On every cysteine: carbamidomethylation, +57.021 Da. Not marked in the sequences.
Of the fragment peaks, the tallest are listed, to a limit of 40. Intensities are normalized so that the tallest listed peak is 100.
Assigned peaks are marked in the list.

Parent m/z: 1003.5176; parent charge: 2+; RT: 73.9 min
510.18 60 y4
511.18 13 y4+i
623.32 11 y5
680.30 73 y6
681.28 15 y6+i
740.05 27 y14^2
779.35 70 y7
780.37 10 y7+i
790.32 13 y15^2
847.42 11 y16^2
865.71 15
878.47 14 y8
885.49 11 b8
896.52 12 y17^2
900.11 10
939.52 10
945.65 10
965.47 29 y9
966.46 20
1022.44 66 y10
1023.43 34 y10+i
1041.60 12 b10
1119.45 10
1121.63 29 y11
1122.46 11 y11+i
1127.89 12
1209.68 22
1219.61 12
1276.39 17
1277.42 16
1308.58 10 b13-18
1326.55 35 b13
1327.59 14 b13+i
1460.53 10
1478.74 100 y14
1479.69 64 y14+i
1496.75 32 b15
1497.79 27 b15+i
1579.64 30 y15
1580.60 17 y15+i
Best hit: DVVITPEMVGSVVGIYN[Deamidated]GR (0.90)
Modifications: deamidation on N17
Molecular formula: C88H144N22O29S
Monoisotopic mass: 2005.0190 Da
Mass error: +0.8 ppm
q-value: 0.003
Protein match: Putative 40S ribosomal protein S15 (Tcc2i18.5, Q8ST48)
Stretches of unproven order: D1-V2, P6-M8, Y16-R19

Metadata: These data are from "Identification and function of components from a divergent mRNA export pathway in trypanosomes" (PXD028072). This sample is of Trypanosoma cruzi Dm28c origin. Conditions of this sample: strain: Dm28c; treatment: pull-down bait TcSub2. Protease: trypsin. Acquisition instrument: LTQ Orbitrap XL ETD. MS2 resolution: low (0.5 m/z tolerance).